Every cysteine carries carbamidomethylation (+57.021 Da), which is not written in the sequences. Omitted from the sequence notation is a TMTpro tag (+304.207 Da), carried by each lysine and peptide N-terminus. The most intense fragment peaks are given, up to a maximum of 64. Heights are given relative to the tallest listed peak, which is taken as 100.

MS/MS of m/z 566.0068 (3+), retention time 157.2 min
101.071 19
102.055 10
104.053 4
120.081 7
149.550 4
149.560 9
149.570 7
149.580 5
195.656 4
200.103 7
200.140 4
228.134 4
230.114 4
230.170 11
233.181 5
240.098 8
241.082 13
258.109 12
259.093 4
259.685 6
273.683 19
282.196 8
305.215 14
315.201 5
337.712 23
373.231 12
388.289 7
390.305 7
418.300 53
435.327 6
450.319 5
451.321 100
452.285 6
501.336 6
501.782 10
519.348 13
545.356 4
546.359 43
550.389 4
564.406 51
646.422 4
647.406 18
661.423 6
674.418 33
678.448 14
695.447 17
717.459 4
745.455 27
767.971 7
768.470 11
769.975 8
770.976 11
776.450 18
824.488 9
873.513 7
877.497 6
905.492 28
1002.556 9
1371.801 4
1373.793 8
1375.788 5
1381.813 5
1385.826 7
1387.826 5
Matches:
* LTQEEINLK - 90%
Monoisotopic mass: 1695.0064 Da | Precursor mass error: -4.6 ppm | Bond coverage: 8 of 8 | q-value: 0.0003 | From protein: Structural maintenance of chromosomes protein 4 (Smc4, Q8CG47) | Protein positions: 563-571 | Taxon: Mus musculus | Measured neutral mass: 1694.999 Da
What each peak is:
101.071 19 immonium Q
102.055 10 immonium E
104.053 4 unassigned
120.081 7 unassigned
149.550 4 unassigned
149.560 9 unassigned
149.570 7 unassigned
149.580 5 unassigned
195.656 4 unassigned
200.103 7 unassigned
200.140 4 unassigned
228.134 4 unassigned
230.114 4 unassigned
230.170 11 unassigned
233.181 5 unassigned
240.098 8 unassigned
241.082 13 unassigned
258.109 12 unassigned
259.093 4 unassigned
259.685 6 unassigned
273.683 19 unassigned
282.196 8 unassigned
305.215 14 intact tag
315.201 5 unassigned
337.712 23 unassigned
373.231 12 unassigned
388.289 7 unassigned
390.305 7 a1
418.300 53 b1
435.327 6 unassigned
450.319 5 unassigned
451.321 100 y1
452.285 6 unassigned
501.336 6 b2-H2O
501.782 10 unassigned
519.348 13 b2
545.356 4 unassigned
546.359 43 unassigned
550.389 4 unassigned
564.406 51 y2
646.422 4 unassigned
647.406 18 b3
661.423 6 y3-NH3
674.418 33 unassigned
678.448 14 y3
695.447 17 unassigned
717.459 4 unassigned
745.455 27 unassigned
767.971 7 unassigned
768.470 11 unassigned
769.975 8 unassigned
770.976 11 unassigned
776.450 18 b4
824.488 9 unassigned
873.513 7 unassigned
877.497 6 a5
905.492 28 b5
1002.556 9 unassigned
1371.801 4 unassigned
1373.793 8 unassigned
1375.788 5 unassigned
1381.813 5 unassigned
1385.826 7 unassigned
1387.826 5 unassigned

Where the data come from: Taxonomy: Mus musculus. Proteins were digested with trypsin. Instrument = Orbitrap Fusion; fragmentation = HCD.